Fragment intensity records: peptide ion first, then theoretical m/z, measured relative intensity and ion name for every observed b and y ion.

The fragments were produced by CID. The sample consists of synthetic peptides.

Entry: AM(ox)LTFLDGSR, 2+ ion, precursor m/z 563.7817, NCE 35
175.119 30 y1
219.080 270 b2
262.151 60 y2
319.172 230 y3
332.164 250 b3
398.203 10 y7++
433.212 240 b4
434.199 340 y4
454.745 50 y8++
528.263 230 y9++
547.283 599 y5
580.280 90 b5
693.364 190 b6
694.352 629 y6
795.400 799 y7
808.391 170 b7
865.412 50 b8
908.484 999 y8
952.444 50 b9

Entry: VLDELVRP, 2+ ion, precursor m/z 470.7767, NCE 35
213.160 240 b2
242.666 20 y4++
272.172 460 y2
307.187 20 y5++
328.187 100 b3
364.701 30 y6++
371.240 350 y3
413.245 649 b7++
421.243 90 y7++
457.229 140 b4
484.324 130 y4
570.313 210 b5
613.367 90 y5
669.382 300 b6
728.394 879 y6
825.483 999 b7
841.478 30 y7

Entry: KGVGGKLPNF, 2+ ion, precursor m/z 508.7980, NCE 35
166.086 164 y1
186.124 30 b2
200.121 15 b5++
264.169 119 b6++
280.129 89 y2
285.192 45 b3
320.711 30 b7++
338.195 60 y6++
342.214 119 b4
369.237 119 b8++
377.182 462 y3
399.235 89 b5
416.240 119 y8++
426.259 999 b9++
444.751 239 y9++
490.266 835 y4
527.330 104 b6
618.361 45 y5
640.414 760 b7
675.382 89 y6
732.404 224 y7
737.467 89 b8
831.472 239 y8
851.510 164 b9
888.494 537 y9

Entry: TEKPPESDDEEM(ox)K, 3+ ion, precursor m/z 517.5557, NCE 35
231.098 180 b2
294.148 70 y2
334.134 20 y5++
341.674 120 b6++
359.193 20 b3
385.190 40 b7++
391.647 40 y6++
423.191 40 y3
435.163 120 y7++
442.703 90 b8++
456.245 20 b4
499.685 40 y8++
500.217 130 b9++
548.211 10 y9++
552.233 90 y4
553.298 20 b5
564.738 40 b10++
596.737 180 y10++
629.260 70 b11++
660.785 999 y11++
667.260 150 y5
682.341 100 b6
702.777 20 b12++
725.306 260 y12++
769.373 50 b7
782.287 90 y6
869.319 150 y7
1095.415 10 y9
1192.467 10 y10

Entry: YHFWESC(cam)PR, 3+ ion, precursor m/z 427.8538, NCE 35
136.589 34 y2++
175.119 56 y1
216.605 79 y3++
260.121 314 y4++
272.172 719 y2
301.130 157 b2
317.642 303 b4++
324.642 45 y5++
382.164 999 b5++
417.682 101 y6++
425.680 22 b6++
432.202 79 y3
448.198 67 b3
491.216 67 y7++
505.695 415 b7++
519.234 853 y4
559.745 22 y8++
634.277 225 b4
648.277 34 y5
763.320 157 b5
850.352 22 b6

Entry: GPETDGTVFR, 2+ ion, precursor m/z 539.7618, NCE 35
155.081 50 b2
175.119 70 y1
284.124 310 b3
322.187 390 y2
385.172 220 b4
421.256 230 y3
462.725 20 y8++
500.199 559 b5
511.251 180 y9++
522.303 619 y4
557.220 40 b6
579.325 939 y5
658.268 60 b7
694.352 779 y6
757.336 100 b8
795.400 999 y7
904.405 80 b9
924.442 280 y8

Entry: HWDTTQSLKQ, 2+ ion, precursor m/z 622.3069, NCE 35
275.171 240 y2
324.146 549 b2
388.255 60 y3
403.224 10 y7++
428.683 50 b7++
439.172 160 b3
475.287 120 y4
540.220 80 b4
549.272 80 b9++
553.777 120 y9++
603.346 60 y5
641.268 50 b5
704.394 60 y6
769.326 200 b6
805.441 260 y7
856.358 230 b7
920.468 809 y8
969.442 999 b8
1097.537 400 b9
1106.548 460 y9

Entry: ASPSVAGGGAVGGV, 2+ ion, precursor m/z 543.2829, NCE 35
175.108 20 y2
232.129 80 y3
331.198 100 y4
343.161 40 b4
402.235 70 y5
442.230 390 b5
459.256 80 y6
513.267 500 b6
516.278 130 y7
570.288 70 b7
573.299 619 y8
627.310 80 b8
644.336 999 y9
684.331 80 b9
743.405 70 y10
755.368 140 b10
854.437 230 b11
911.458 60 b12
968.480 50 b13

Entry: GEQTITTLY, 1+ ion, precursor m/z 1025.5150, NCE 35
529.262 93 b5
630.309 58 b6
731.357 128 b7
844.441 999 b8

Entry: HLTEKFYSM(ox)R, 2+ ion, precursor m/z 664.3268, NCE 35
251.150 599 b2
352.198 40 b3
409.186 40 y3
481.241 160 b4
539.255 80 y8++
572.250 200 y4
595.797 280 y9++
609.336 200 b5
719.318 360 y5
756.404 40 b6
847.413 240 y6
919.467 80 b7
976.456 160 y7
1077.503 999 y8
1153.535 40 b9
1190.587 40 y9

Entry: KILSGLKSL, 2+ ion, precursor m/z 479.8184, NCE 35
219.134 333 y2
242.186 131 b2
347.229 119 y3
355.270 131 b3
370.755 95 b7++
414.271 476 b8++
442.302 59 b4
460.313 36 y4
499.324 95 b5
517.334 131 y5
604.366 404 y6
612.408 369 b6
717.451 999 y7
740.503 833 b7
827.535 36 b8
830.535 595 y8